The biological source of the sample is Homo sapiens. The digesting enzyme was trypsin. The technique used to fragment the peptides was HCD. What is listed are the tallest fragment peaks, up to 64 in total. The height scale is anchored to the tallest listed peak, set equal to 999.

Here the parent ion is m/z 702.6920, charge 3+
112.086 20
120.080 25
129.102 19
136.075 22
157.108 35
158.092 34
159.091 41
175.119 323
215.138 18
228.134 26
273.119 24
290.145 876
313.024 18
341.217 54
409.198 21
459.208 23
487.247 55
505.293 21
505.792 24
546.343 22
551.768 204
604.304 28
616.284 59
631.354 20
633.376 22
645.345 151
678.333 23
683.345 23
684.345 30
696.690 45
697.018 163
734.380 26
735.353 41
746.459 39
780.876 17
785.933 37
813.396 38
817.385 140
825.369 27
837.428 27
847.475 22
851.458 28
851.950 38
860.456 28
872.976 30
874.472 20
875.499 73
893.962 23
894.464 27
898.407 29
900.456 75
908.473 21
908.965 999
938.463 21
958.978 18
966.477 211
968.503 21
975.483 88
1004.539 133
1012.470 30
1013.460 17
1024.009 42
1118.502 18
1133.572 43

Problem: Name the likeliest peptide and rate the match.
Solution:
1. RYLLSLEEERPALMDDR (confidence 0.99)

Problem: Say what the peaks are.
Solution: 908.965: b(15)++ | 290.145: y(2) | 175.119: y(1) | 966.477: b(16)++ | 551.768: y(9)++ | 697.018: parent-NH3+++ | 645.345: b(10)++ | 817.385: y(7) | 1004.539: b(8) | 975.483: y(16)++ | 900.456: b(15)-NH3++ | 875.499: b(7) | 616.284: y(10)++ | 487.247: y(8)++ | 696.690: parent-H2O+++ | 1133.572: b(9) | 746.459: b(6) | 785.933: b(13)++ | 157.108: y(1)-H2O | 158.092: y(1)-NH3 | 851.458: b(14)++ | 894.464: y(15)++ 13C | 273.119: y(2)-NH3 | 459.208: internal-SLEE | 893.962: y(15)++ | 136.075: imm Y | 546.343: b(4) | 633.376: b(5) | 409.198: y(7)++ | 112.086: imm R-NH3 | 780.876: y(13)++

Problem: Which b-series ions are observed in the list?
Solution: b4, b5, b6, b7, b8, b9, b10, b13, b14, b15 and b16.

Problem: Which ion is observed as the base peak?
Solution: Identity of m/z 908.965: b(15)++ - the first 15 residues (RYLLSLEEERPALMD), charge 2+.